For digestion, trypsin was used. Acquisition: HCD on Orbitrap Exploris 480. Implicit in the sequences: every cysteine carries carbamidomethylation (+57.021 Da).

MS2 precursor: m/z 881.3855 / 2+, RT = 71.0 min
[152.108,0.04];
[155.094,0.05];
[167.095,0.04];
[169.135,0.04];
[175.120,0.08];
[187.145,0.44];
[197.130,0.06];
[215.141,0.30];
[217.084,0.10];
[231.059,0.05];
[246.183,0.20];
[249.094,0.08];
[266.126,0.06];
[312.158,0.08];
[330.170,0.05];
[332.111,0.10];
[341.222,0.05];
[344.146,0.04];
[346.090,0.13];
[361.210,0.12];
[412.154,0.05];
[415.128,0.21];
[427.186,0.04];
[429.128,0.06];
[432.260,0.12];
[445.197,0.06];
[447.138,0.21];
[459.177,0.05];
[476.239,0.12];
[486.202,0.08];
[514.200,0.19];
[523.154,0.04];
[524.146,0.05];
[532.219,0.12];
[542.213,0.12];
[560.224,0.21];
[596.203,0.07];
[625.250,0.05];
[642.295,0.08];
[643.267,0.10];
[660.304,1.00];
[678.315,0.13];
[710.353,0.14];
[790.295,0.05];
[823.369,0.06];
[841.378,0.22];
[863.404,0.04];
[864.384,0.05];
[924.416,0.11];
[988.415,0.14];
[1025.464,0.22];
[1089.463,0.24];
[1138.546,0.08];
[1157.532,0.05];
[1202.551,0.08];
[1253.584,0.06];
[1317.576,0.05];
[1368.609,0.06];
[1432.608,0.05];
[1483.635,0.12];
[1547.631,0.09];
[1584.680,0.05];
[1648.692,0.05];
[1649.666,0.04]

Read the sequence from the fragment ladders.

Precursor at m/z 881.3855 and 2+, hence neutral mass 1760.756 Da.

Reading the y ions from the C-terminus, with water plus a proton (19.018) as the start:
y2 246.183: +227.165 = a gap, perhaps K + V
y3 361.210: +115.027 = D
y4 476.239: +115.029 = D
y? 678.315: +202.076 = a gap, perhaps A + M, or D + S, or T + T
y? 841.378: +163.063 = Y
y? 988.415: +147.037 = M(+15.99)
y? 1089.463: +101.048 = T
y? 1202.551: +113.088 = L/I
y? 1317.576: +115.025 = D
y? 1432.608: +115.032 = D
y? 1547.631: +115.023 = D
y? 1648.692: +101.061 = T
Remainder from the last y ion to MH+: 113.07 = L/I

b-ion series, N-terminus onward, starting at 1.007 (a proton):
b2 215.141: +214.134 = a gap, perhaps L/I + T
b3 330.170: +115.029 = D
b4 445.197: +115.027 = D
b5 560.224: +115.027 = D

Putting the steps together: LTDDDLTM(+15.99)Y[202.076 Da]DD[227.165 Da]. This is not a full sequence. Each L may be isoleucine.

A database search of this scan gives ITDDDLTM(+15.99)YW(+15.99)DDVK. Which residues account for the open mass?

Gap 202.076 -> W(+15.99) (202.074)
Gap 227.165 -> VK (227.163)
Peptide mass: 1760.745 Da (calculated).

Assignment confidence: 0.90
Labelled peaks:
- 246.183: y2
- 361.210: y3
- 476.239: y4
- 678.315: y5
- 841.378: y6
- 988.415: y7
- 1089.463: y8
- 1202.551: y9
- 1317.576: y10
- 1432.608: y11
- 1547.631: y12
- 1648.692: y13
- 215.141: b2
- 330.170: b3
- 445.197: b4
- 560.224: b5
- 660.304: y5-18
- 823.369: y6-18
- 924.416: y7-64
- 486.202: y7-17^2+
- 1025.464: y8-64
- 1138.546: y9-64
- 1253.584: y10-64
- 1368.609: y11-64
- 1483.635: y12-64
- 1584.680: y13-64
- 197.130: b2-18
- 312.158: b3-18
- 427.186: b4-18
- 542.213: b5-18
- 187.145: a2
- 217.084: int TD
- 249.094: int TM(+15.99)
- 332.111: int TDD
- 344.146: int DDL
- 346.090: int DDD
- 412.154: int TM(+15.99)Y
- 447.138: int TDDD
- 459.177: int DDDL
- 596.203: int YW(+15.99)DD